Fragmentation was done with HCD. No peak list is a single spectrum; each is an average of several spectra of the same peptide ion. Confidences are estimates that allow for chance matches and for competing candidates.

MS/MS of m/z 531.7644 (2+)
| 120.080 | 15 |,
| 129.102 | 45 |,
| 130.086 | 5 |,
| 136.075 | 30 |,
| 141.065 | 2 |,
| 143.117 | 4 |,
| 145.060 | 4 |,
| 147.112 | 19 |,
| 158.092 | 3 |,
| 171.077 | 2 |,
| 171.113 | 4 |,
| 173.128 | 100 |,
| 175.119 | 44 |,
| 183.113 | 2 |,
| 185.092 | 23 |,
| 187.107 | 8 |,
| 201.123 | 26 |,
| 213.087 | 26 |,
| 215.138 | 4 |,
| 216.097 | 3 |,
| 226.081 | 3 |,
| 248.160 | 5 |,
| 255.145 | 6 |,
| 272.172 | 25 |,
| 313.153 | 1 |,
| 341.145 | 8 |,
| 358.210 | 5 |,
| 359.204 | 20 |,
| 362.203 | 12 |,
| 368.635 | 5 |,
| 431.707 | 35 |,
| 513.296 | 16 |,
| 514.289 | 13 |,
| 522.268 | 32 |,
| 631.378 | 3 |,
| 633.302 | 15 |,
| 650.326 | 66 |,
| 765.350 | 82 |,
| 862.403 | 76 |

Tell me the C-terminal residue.
Arginine (R).

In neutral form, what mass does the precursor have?
Using (m/z − 1.00728) × 2, the mass is 1061.514 Da.

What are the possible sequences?
SLPDQYSPR - near certain

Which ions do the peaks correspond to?
136.075 = imm(Y), 158.092 = y1-NH3+, 173.128 = a2+, 175.119 = y1+, 183.113 = b2-H2O+, 185.092 = SP internal, 201.123 = b2+, 213.087 = PD internal, 255.145 = y2-NH3+, 272.172 = y2+, 341.145 = PDQ internal, 359.204 = y3+, 431.707 = y7++, 522.268 = y4+, 633.302 = y5-NH3+, 650.326 = y5+, 765.350 = y6+, 862.403 = y7+

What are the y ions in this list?
y1, y2, y3, y4, y5, y6 and y7.

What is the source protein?
Sulfotransferase 2B1 (SULT2B1, O00204), residues 112 to 120.

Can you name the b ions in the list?
b2.